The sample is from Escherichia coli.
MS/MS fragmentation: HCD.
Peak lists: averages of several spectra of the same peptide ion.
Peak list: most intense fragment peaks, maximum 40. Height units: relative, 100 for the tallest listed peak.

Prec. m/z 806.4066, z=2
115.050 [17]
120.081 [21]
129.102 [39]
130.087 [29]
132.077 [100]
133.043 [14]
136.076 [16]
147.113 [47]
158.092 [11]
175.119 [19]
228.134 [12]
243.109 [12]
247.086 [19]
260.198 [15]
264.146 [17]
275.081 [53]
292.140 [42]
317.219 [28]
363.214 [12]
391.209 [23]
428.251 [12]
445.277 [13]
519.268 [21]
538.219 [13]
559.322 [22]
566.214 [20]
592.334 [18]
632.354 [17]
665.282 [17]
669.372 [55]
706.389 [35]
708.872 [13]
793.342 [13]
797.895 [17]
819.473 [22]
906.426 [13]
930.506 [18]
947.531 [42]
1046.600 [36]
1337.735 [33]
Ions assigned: {"y1": 147.113, "y2": 260.198, "y3": 317.219, "y4": 445.277, "y5": 559.322, "y6": 706.389, "y7": 819.473, "y8": 947.531, "y9": 1046.600, "y10^2": 592.334, "y12": 1337.735, "y12^2": 669.372, "b2": 275.081, "b5": 566.214, "b6": 665.282, "b7": 793.342, "b8": 906.426, "y1-H2O": 129.102, "y1-NH3": 130.087, "y4-NH3": 428.251, "y8-NH3": 930.506, "a2": 247.086, "a5": 538.219, "parent-NH3^2": 797.895, "internal-VQ": 228.134, "internal-NQ": 243.109, "internal-PGH": 292.140, "internal-PGHV": 391.209, "internal-PGHVQ": 519.268, "internal-PGHVQI": 632.354, "immonium F": 120.081, "immonium C(cam)": 133.043}
First choice: NC(cam)PGHVQIFNQGLK
P(correct): 99%
Mods: carbamidomethylation on C2
Chemical formula: C70H110N22O20S
Monoisotopic mass: 1610.7987 Da
Explained intensity: 79%
Backbone bonds with an ion: 11 of 13
Order taken from the database: N1-C2, P3-G4